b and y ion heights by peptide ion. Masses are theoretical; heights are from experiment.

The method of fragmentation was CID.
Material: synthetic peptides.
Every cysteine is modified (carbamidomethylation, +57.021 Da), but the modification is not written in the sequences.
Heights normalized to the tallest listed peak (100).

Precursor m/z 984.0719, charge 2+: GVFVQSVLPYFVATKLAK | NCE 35
1137.6666   100 = y10; 1250.7507   70 = y11; 1436.8512   22 = y13; 1349.8191   13 = y12; 832.4927   13 = y15 2+; 1564.9098   9 = y14; 830.4771   8 = b8; 717.3930   6 = b7
631.4138   5 = y6; 403.2340   5 = b4; 1336.7300   5 = b12; 304.1656   5 = b3; 877.5505   5 = y8; 618.3246   4 = b6; 730.4822   4 = y7; 531.2925   3 = b5
560.3766   3 = y5; 782.9585   3 = y14 2+; 818.9585   2 = b15 2+; 1040.6139   2 = y9; 569.3370   2 = y10 2+; 911.0191   2 = b17 2+; 459.3289   2 = y4; 875.5005   1 = b16 2+
927.5298   1 = b9; 331.2340   1 = y3; 1749.9938   1 = b16; 675.4132   1 = y12 2+; 1237.6616   1 = b11; 1407.7671   1 = b13; 1821.0309   1 = b17; 1090.5931   1 = b10
1663.9781   1 = y15; 1508.8148   1 = b14; 1636.9098   1 = b15; 955.5612   1 = y17 2+; 1811.0465   1 = y16

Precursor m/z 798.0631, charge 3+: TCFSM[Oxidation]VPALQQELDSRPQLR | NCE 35
1066.0519   100 = y18 2+; 825.9497   84 = y14 2+; 992.5176   27 = y17 2+; 875.4839   22 = y15 2+; 949.0016   15 = y16 2+; 742.2899   10 = b6; 262.0856   5 = b2; 756.4475   3 = y6
378.7274   3 = y6 2+; 409.1540   3 = b3; 777.4233   2 = y13 2+; 741.9048   2 = y12 2+; 685.3628   1 = y11 2+; 643.2214   1 = b5; 496.1860   1 = b4; 940.4375   1 = b16 2+
513.3143   1 = y4; 1109.5352   1 = b19 2+; 1151.5223   1 = b10; 669.4155   1 = y5; 1636.7345   1 = b14; 984.5585   1 = y8; 288.2030   1 = y2; 1052.9932   1 = b18 2+
492.7829   1 = y8 2+; 416.2616   1 = y3; 1146.0671   1 = y19 2+; 1023.4638   1 = b9; 436.2408   1 = y7 2+; 839.3427   1 = b7; 871.4744   1 = y7; 1521.7076   1 = b13
1408.6235   1 = b12; 335.2114   1 = y5 2+; 910.3798   1 = b8; 257.1608   1 = y4 2+; 1241.6597   1 = y10

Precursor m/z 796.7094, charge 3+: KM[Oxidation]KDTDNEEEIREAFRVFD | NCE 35
754.3882   100 = y6; 992.9478   82 = y16 2+; 1056.9952   67 = y17 2+; 935.4343   60 = y15 2+; 827.3970   53 = y13 2+; 576.8116   37 = y9 2+; 1130.5129   24 = y18 2+; 705.8542   20 = y11 2+
641.3329   12 = y10 2+; 884.9105   8 = y14 2+; 926.9227   7 = b15 2+; 735.3342   7 = b6; 683.3511   4 = y5; 853.3885   4 = b14 2+; 883.4308   3 = y7; 1236.5049   3 = b10
519.2595   3 = b4; 276.1376   3 = b2; 978.4197   2 = b8; 675.2981   2 = b11 2+; 520.2696   2 = y8 2+; 1152.6160   2 = y9; 404.2326   2 = b3; 620.3073   2 = b5
1107.4623   1 = b9; 618.7561   1 = b10 2+; 1039.5320   1 = y8; 442.2191   1 = y7 2+; 536.2827   1 = y4; 817.8699   1 = b13 2+; 1004.9733   1 = b16 2+; 281.1132   1 = y2
342.1792   1 = y5 2+; 849.3771   1 = b7; 554.2348   1 = b9 2+; 1281.6586   1 = y10; 1128.0417   1 = b18 2+; 377.6978   1 = y6 2+; 489.7135   1 = b8 2+; 1054.5074   1 = b17 2+
368.1707   1 = b6 2+; 1349.5890   1 = b11; 1653.7867   1 = y13; 1410.7012   1 = y11; 380.1816   1 = y3; 260.1334   1 = b4 2+; 425.1922   1 = b7 2+

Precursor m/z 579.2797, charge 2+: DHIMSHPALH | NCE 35
521.7662   100 = y9 2+; 792.3821   81 = y7; 1002.4825   65 = b9; 366.1772   55 = b3; 253.0931   51 = b2; 905.4662   40 = y8; 661.3416   39 = y6; 437.2507   34 = y4
501.7449   23 = b9 2+; 497.2177   20 = b4; 721.3086   19 = b6; 889.3985   14 = b8; 396.6947   12 = y7 2+; 340.1979   11 = y3; 453.2367   8 = y8 2+; 818.3614   8 = b7
574.3096   7 = y5; 269.1608   7 = y2; 445.2029   6 = b8 2+; 331.1745   4 = y6 2+; 287.6584   4 = y5 2+; 584.2497   2 = b5; 361.1580   2 = b6 2+; 1042.5251   1 = y9

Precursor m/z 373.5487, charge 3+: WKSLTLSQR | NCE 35
390.2096   100 = y3; 503.2936   42 = y4; 365.2183   35 = b6 2+; 308.6763   31 = b5 2+; 252.1505   23 = y4 2+; 303.1775   22 = y2; 616.3453   19 = b5; 195.6084   15 = y3 2+
359.2163   14 = y6 2+; 175.1190   9 = y1; 466.7798   7 = y8 2+; 408.7343   6 = b7 2+; 515.2977   4 = b4; 729.4294   4 = b6; 315.1815   4 = b2; 472.7636   4 = b8 2+
158.0944   3 = b2 2+; 402.2136   2 = b3; 402.7323   2 = y7 2+; 604.3413   2 = y5; 258.1525   2 = b4 2+; 152.0924   1 = y2 2+; 717.4254   1 = y6; 816.4614   1 = b7

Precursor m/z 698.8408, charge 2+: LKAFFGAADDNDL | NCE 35
633.2935   100 = b12 2+; 735.4188   63 = b7; 806.4559   57 = b8; 937.3898   50 = y9; 607.3602   48 = b5; 790.3214   44 = y8; 662.2628   39 = y6; 460.2918   36 = b4
1155.4952   26 = y11; 921.4828   23 = b9; 1036.5098   19 = b10; 642.2988   17 = y12 2+; 1150.5527   16 = b11; 591.2256   15 = y5; 664.3817   14 = b6; 1084.4581   10 = y10
242.1863   7 = b2; 733.2999   7 = y7; 461.2451   6 = b9 2+; 1265.5797   6 = b12; 575.7800   6 = b11 2+; 476.1987   5 = y4; 361.1718   4 = y3; 247.1288   4 = y2
313.2234   3 = b3; 1283.5902   3 = y12; 518.7585   2 = b10 2+

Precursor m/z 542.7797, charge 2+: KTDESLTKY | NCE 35
775.3832   100 = b7; 956.4571   74 = y8; 903.4782   39 = b8; 740.3825   35 = y6; 674.3356   33 = b6; 855.4094   28 = y7; 230.1499   26 = b2; 310.1761   25 = y2
611.3399   22 = y5; 452.2427   18 = b8 2+; 345.1768   16 = b3; 411.2238   14 = y3; 182.0812   14 = y1; 474.2195   9 = b4; 561.2515   4 = b5; 388.1953   1 = b7 2+
428.2083   1 = y7 2+; 281.1294   1 = b5 2+; 478.7322   1 = y8 2+; 337.6714   1 = b6 2+; 370.6949   1 = y6 2+; 306.1736   1 = y5 2+